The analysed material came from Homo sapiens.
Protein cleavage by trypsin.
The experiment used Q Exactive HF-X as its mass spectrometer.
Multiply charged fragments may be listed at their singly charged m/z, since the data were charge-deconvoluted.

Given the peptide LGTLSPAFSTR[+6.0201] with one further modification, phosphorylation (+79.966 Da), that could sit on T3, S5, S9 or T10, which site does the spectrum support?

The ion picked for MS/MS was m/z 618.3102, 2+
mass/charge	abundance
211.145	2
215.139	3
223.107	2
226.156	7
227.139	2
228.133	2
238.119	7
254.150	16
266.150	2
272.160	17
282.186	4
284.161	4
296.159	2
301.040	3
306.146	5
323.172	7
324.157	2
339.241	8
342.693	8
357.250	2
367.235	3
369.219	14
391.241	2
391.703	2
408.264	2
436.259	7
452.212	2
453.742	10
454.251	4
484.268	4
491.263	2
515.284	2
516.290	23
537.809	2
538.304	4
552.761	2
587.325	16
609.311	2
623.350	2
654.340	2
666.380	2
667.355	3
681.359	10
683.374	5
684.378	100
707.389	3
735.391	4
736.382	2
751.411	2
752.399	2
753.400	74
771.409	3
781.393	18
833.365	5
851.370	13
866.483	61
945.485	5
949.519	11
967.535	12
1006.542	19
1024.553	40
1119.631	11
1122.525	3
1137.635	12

Assigned site S5: LGTLS[+79.9663]PAFSTR[+6.0201]. The evidence from b3 at 272.160 and y7 at 851.370 fits S5 and not T3. With the modification on S5 there is a fit to y4 at 516.290, y5 at 587.325 and y6 at 684.378; with it on S9 there is not. The site that agrees with y4 at 516.290, y5 at 587.325 and y6 at 684.378 is S5 and not T10.

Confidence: confident, 99%
Labelled peaks: y2 282.186 | y3 369.219 | y4 516.290 | y5 587.325 | y6 684.378 | y6(2+) 342.693 | y7 851.370 | y10 1122.525 | b3 272.160 | y6-17 667.355 | y7-98 753.400 | y7-18 833.365 | y8-98 866.483 | y9-98 967.535 | y9-98(2+) 484.268 | y10-98 1024.553 | y10-18(2+) 552.761 | b3-18 254.150 | b4-18 367.235 | prec-18(2+) 609.311 | int. TL 215.139 | int. AFS 306.146